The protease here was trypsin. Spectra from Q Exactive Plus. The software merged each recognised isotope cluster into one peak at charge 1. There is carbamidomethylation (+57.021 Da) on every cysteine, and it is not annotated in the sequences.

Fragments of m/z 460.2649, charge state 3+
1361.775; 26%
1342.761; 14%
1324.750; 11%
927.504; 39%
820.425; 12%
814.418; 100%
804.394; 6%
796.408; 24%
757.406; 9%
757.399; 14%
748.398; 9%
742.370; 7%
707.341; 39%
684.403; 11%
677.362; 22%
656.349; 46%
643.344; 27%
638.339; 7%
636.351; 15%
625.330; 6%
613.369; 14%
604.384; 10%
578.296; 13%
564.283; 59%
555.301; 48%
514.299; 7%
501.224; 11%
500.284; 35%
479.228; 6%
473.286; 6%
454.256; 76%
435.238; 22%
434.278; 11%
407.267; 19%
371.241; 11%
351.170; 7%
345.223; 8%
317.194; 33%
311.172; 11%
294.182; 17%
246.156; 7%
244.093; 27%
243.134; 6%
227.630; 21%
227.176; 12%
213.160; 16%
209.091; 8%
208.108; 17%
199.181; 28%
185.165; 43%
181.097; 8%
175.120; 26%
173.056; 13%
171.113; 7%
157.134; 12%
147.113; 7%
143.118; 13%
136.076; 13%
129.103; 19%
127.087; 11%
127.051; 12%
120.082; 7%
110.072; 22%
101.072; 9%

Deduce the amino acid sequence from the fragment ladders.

Precursor (3+) at m/z 460.2649: neutral mass 1377.773 Da.

Stepping through the y ions from the C-terminus, beginning from water plus a proton (19.018):
y1 175.120: +156.102 = R
y2 246.156: +71.036 = A
y3 317.194: +71.038 = A
y4 454.256: +137.062 = H
y5 555.301: +101.045 = T
y6 656.349: +101.048 = T
y7 757.399: +101.050 = T
y8 814.418: +57.019 = G
y9 927.504: +113.086 = L/I
Interval from the last y ion to the full peptide (MH+): 451.28 = a gap that this step does not resolve

Together the steps give [451.28]LGTTTHAAR, with each open stretch written as its mass. L = Leu or Ile.

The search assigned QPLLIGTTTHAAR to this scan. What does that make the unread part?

QPLL weighs 451.279, for the gap of 451.28.
Whole peptide: calculated 1377.773 Da, measured 1377.773.

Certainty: near certain, 99%
Fragment matches:
- 101.072: a1
- 110.072: H immonium
- 143.118: internal IG-28
- 171.113: internal IG
- 175.120: y1
- 199.181: internal LL-28
- 208.108: b2-18
- 209.091: b2-17
- 227.176: internal LL
- 227.630: y4(2+)
- 246.156: y2
- 317.194: y3
- 434.278: b4-18
- 454.256: y4
- 555.301: y5
- 604.384: b6-18
- 638.339: y6-18
- 656.349: y6
- 757.399: y7
- 796.408: y8-18
- 814.418: y8
- 927.504: y9